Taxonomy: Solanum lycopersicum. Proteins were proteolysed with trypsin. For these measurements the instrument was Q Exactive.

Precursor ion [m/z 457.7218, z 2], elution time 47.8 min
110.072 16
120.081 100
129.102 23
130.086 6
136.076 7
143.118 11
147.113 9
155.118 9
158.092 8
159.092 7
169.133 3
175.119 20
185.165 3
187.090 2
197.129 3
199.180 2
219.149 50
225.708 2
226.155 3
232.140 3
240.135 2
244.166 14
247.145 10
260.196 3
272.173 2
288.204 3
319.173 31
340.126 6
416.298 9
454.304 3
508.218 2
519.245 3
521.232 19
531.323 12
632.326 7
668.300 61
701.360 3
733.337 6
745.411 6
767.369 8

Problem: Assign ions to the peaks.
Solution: 175.119: y1; 319.173: y3; 521.232: y5; 668.300: y6; 767.369: y7; 247.145: b2; 158.092: y1-NH3; 219.149: a2; 120.081: immonium F

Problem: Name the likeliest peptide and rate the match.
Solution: {"FVFSDGSR": "almost certain, 99%"}

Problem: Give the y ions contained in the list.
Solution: y1, y3, y5, y6 and y7.

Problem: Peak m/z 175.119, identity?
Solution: m/z 175.119, ion y1, the last residue (R), charge 1+.